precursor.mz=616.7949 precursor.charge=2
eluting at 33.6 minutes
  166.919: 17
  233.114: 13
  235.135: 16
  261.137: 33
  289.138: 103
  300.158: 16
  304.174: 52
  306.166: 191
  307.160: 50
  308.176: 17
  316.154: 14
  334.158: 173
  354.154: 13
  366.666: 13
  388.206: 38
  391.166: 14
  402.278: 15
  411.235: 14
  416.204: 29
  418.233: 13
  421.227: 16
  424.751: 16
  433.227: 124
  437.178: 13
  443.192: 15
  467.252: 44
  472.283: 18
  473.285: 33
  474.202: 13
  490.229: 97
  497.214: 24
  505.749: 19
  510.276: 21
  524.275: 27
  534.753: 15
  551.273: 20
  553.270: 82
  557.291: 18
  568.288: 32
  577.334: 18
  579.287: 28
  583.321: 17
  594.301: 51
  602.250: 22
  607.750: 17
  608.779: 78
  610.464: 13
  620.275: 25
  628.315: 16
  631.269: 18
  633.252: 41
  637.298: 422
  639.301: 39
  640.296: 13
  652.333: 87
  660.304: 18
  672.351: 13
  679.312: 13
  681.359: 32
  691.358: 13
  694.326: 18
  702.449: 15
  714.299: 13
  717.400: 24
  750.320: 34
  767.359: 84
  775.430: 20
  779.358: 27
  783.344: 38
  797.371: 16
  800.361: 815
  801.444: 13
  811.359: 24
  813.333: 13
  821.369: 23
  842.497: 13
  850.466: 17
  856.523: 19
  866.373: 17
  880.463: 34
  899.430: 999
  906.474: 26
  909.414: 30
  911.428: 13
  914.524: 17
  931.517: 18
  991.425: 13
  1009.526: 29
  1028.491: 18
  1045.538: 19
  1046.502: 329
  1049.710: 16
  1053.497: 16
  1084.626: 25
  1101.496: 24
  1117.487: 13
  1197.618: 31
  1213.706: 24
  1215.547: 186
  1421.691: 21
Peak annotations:
y4: 490.23
y5 +F: 637.30
y6 +Y: 800.36
y7 +V: 899.43
y8 +F: 1046.50
b2 +WF: 334.16
b3 +V: 433.23
y5-NH3: 620.28
y6-NH3: 783.34
y8-H2O: 1028.49
a2: 306.17
Hits:
1) WFVYFADER, 0.99
Modified residues: none | Elemental formula: C61H77N13O15 | Calculated mass: 1231.5662 Da | Precursor mass error: +7.3 ppm | Explained intensity: 57% | Bonds covered: 5 of 8 | Source protein: 6-phosphogluconolactonase (AM587_10010997, W2G363) | Species: Phytophthora nicotianae | Observed mass: 1231.575 Da

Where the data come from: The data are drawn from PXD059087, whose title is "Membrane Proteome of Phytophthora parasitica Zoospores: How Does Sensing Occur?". This one is from Phytophthora nicotianae. The sample: material: zoospore flagella membrane fraction; time: zoospore stage; medium: V8 liquid medium, then 2% water agar for 7 days, zoospores released in water; extract: membrane-enriched (Mem-PER), SDS-PAGE gel band in-gel tryptic digest. Digestion of the proteins employed trypsin. Data were collected on timsTOF Pro.